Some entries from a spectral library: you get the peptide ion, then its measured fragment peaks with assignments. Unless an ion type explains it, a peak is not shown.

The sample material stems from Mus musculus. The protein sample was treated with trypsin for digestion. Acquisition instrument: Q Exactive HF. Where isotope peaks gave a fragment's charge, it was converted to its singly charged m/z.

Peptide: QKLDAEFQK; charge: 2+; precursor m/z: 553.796
147.113 / 33 "y1"; 239.150 / 46 "b2-H2O"; 240.134 / 54 "b2-NH3";
257.160 / 7 "b2"; 258.145 / 16 "y2-NH3"; 275.171 / 9 "y2";
352.235 / 4 "b3-H2O"; 353.219 / 5 "b3-NH3"; 422.239 / 25 "y3";
463.181 / 7 "int. DAEF"; 467.259 / 5 "b4-H2O"; 468.244 / 9 "b4-NH3";
489.766 / 7 "y8++"; 551.284 / 5 "y4"; 622.320 / 28 "y5";
737.348 / 54 "y6"; 832.422 / 4 "b7"; 850.431 / 100 "y7"
P(correct): 0.99

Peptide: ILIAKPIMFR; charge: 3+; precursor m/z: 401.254
157.133 / 2 "int. IA-CO"; 175.119 / 3 "y1"; 183.149 / 3 "int. PI-CO";
185.129 / 1 "int. IA"; 199.180 / 25 "a2"; 200.139 / 13 "int. AK";
211.144 / 2 "int. PI"; 227.175 / 8 "b2"; 322.187 / 2 "y2";
342.184 / 2 "int. PIM"; 453.227 / 5 "y3"; 566.312 / 4 "y4";
646.340 / 2 "y5-NH3"; 663.364 / 100 "y5"; 791.460 / 16 "y6";
862.496 / 20 "y7"; 975.579 / 7 "y8"; 1088.663 / 7 "y9"
P(correct): 0.99

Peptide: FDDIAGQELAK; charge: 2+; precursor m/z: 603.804
147.113 / 9 "y1"; 186.087 / 4 "int. GQ"; 200.139 / 7 "y2-H2O";
201.123 / 23 "y2-NH3"; 215.139 / 2 "int. EL-CO"; 218.150 / 2 "y2";
229.118 / 8 "int. DI"; 235.108 / 25 "a2"; 243.134 / 3 "int. EL";
263.103 / 34 "b2"; 315.129 / 3 "int. GQE"; 331.234 / 6 "y3";
378.130 / 100 "b3"; 386.166 / 6 "int. AGQE"; 415.180 / 2 "int. DDIA";
645.356 / 64 "y6"; 829.479 / 14 "y8"; 944.506 / 52 "y9";
1059.530 / 29 "y10"
P(correct): 0.99

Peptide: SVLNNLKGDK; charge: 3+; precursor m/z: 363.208
147.113 / 16 "y1"; 159.113 / 100 "a2"; 187.108 / 13 "b2";
319.161 / 15 "y3"; 342.178 / 10 "int. LNN"; 394.717 / 15 "y7++";
447.256 / 7 "y4"; 451.259 / 19 "y8++"; 560.341 / 8 "y5";
674.384 / 17 "y6"; 771.400 / 9 "y7-NH3"; 788.428 / 24 "y7";
884.487 / 6 "y8-NH3"
P(correct): 0.99

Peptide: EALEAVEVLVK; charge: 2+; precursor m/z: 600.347
147.112 / 39 "y1"; 171.112 / 8 "int. AV"; 173.092 / 30 "a2";
183.076 / 17 "b2-H2O"; 201.086 / 52 "b2"; 215.138 / 9 "int. LE-CO";
243.133 / 29 "int. LE"; 246.181 / 5 "y2"; 314.170 / 15 "b3";
458.332 / 9 "y4"; 587.375 / 15 "y5"; 686.443 / 35 "y6";
757.478 / 100 "y7"; 868.512 / 10 "y8-H2O"; 886.523 / 62 "y8";
999.604 / 19 "y9"
P(correct): 0.99